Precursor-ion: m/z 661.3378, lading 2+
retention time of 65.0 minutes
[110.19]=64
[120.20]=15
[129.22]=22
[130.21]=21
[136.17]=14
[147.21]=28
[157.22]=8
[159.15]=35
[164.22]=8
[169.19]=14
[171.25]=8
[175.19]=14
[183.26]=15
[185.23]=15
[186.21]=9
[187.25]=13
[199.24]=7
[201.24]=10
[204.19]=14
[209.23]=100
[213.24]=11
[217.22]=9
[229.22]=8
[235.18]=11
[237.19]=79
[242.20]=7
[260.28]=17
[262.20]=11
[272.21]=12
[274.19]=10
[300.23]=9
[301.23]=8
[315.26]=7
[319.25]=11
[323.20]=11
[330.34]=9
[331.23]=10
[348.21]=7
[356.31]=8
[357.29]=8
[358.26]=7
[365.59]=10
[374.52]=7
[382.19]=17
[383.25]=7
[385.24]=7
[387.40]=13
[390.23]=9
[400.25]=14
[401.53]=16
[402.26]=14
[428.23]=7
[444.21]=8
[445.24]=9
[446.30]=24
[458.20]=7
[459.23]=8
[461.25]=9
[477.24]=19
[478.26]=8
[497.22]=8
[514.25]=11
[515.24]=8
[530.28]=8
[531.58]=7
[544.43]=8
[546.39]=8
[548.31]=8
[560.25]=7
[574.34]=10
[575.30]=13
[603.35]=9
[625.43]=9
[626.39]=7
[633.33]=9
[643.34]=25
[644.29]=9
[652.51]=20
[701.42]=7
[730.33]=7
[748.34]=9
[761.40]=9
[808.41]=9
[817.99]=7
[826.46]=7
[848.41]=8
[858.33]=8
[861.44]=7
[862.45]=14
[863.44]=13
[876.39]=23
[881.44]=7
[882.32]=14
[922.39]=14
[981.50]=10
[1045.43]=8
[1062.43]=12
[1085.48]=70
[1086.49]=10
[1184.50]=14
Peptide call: HVYNFSQWLK (confident)
PTMs: none; Elemental formula: C64H88N16O15; Monoisotopic mass: 1320.6615 Da; Precursor error: -0.3 ppm; Backbone bonds with an ion: 8 of 9; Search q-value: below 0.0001; Precursor neutral mass: 1320.661 Da; Order not fixed by the main ion series: F5-S6
Peak annotations:
ion	m/z
y1+	147.21
y2+	260.28
y3+	446.30
y4+	574.34
y6+	808.41
y7+	922.39
y8+	1085.48
y9+	1184.50
b2+	237.19
b3+	400.25
b4+	514.25
b6+	748.34
b7+	876.39
b8+	1062.43
y1-H2O+	129.22
y2-H2O+	242.20
y3-H2O+	428.23
b3-H2O+	382.19
b4-NH3+	497.22
b6-H2O+	730.33
b7-H2O+	858.33
b8-NH3+	1045.43
a2+	209.23
y5++ or b5++	331.23
b5-H2O+ or y5-H2O+	643.34
parent-H2O++	652.51
immonium F	120.20
immonium Y	136.17
immonium W	159.15
y8+ 13C	1086.49

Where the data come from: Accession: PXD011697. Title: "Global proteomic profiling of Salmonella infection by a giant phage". This one is from Salmonella phage SPN3US. Experimental condition: material: cells; medium: M9CA medium with glucose. Proteins were cut into peptides with trypsin. Instrument of acquisition: Orbitrap Fusion Lumos. Fragments were measured at unit resolution, so match them within 0.5 m/z.